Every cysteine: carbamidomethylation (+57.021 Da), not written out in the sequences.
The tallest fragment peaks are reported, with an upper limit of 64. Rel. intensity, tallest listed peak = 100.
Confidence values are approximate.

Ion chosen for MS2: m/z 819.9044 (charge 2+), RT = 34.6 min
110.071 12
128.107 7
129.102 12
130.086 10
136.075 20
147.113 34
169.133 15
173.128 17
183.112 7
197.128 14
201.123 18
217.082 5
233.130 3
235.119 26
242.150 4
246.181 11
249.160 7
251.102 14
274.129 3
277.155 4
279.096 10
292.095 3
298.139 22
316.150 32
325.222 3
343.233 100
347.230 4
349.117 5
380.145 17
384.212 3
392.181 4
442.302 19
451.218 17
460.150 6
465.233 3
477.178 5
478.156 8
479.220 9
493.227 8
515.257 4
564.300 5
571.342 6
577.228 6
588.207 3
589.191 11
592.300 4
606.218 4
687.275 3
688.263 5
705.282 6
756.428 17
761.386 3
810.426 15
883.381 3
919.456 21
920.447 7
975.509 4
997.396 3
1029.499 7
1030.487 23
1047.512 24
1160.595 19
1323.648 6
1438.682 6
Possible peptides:
1) VTDYLQM[Dioxidation]GQEVPVK (very likely, 90%)
Modified residues: dioxidation on M7
Elemental formula: C71H115N17O25S
Calculated monoisotopic mass: 1637.7971 Da
Mass error: -1.7 ppm
Backbone bonds with an ion: 11 of 13
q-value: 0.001
Observed mass: 1637.794 Da
Fragment assignments: 129.10 y1-H2O; 130.09 y1-NH3; 136.08 imm Y; 147.11 y1; 169.13 internal VP-CO; 173.13 a2; 183.11 b2-H2O; 197.13 internal VP; 201.12 b2; 217.08 internal TD; 242.15 internal LQ; 246.18 y2; 249.16 internal YL-CO; 251.10 internal DY-CO; 277.16 internal YL; 279.10 internal DY; 292.10 internal QM[Dioxidation]; 298.14 b3-H2O; 316.15 b3; 325.22 y3-H2O; 343.23 y3; 349.12 internal QM[Dioxidation]G; 380.15 internal TDY; 392.18 internal DYL; 442.30 y4; 477.18 internal QM[Dioxidation]GQ; 478.16 internal M[Dioxidation]GQE; 493.23 internal TDYL; 515.26 y9-H2O^2; 564.30 a5; 571.34 y5; 592.30 b5; 756.43 y7; 883.38 b7; 919.46 y8; 1029.50 y9-H2O; 1030.49 y9-NH3; 1047.51 y9; 1160.60 y10; 1323.65 y11; 1438.68 y12

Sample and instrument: Peptides were produced with trypsin as the protease. Acquisition details: instrument Q Exactive, fragmentation HCD.